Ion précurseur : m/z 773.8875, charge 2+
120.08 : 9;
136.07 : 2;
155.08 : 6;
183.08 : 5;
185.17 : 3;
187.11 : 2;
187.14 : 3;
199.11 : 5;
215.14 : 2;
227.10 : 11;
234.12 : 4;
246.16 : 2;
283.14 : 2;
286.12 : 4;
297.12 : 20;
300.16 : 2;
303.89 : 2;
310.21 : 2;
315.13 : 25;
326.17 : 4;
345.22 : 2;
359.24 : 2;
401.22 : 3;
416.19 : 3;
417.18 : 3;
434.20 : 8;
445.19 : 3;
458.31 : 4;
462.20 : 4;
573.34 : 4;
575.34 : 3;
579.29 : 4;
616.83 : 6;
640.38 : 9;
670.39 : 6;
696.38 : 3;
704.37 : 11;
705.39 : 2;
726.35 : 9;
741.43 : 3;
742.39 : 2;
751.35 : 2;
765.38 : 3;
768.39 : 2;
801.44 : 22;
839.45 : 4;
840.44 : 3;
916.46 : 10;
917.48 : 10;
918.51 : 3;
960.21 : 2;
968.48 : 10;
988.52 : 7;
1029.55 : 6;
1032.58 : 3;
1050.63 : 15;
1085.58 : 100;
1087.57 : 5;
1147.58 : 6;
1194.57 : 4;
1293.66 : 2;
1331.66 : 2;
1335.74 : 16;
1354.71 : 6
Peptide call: EANFPANVMDVIAR
Posterior probability: 0.99
Modified residues: none
Molecular formula: C67H107N19O21S
Theoretical neutral mass: 1545.7610 Da
Mass error: -0.3 ppm
Cleavages seen: 9 of 13
Protein match: Probable ATP-dependent RNA helicase DDX5 (DDX5, P17844)
Organism: Homo sapiens
Neutral mass: 1545.760 Da
Cleavage: one end was not made by the enzyme
Order taken from the database: E1-N3, N7-V8, A13-R14
Matched peaks: 1085.58 y10, 315.13 b3, 297.12 b3-H2O, 704.37 y6, 917.48 y8, 120.08 imm. F, 434.20 a4, 988.52 y9, 616.83 y11^2, 183.08 b2-H2O, 573.34 y5, 462.20 b4, 458.31 y4, 765.38 precursor-NH3^2, 283.14 int PAN, 359.24 y3, 246.16 y2

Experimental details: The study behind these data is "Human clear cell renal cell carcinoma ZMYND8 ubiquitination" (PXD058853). Species sampled: Homo sapiens. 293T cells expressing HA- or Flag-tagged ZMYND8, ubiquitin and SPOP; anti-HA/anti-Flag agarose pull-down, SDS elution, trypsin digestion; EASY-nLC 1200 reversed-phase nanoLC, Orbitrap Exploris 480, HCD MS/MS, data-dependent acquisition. Enzyme: trypsin. Processing: isotope clusters collapsed and converted to charge 1; other peaks left as measured.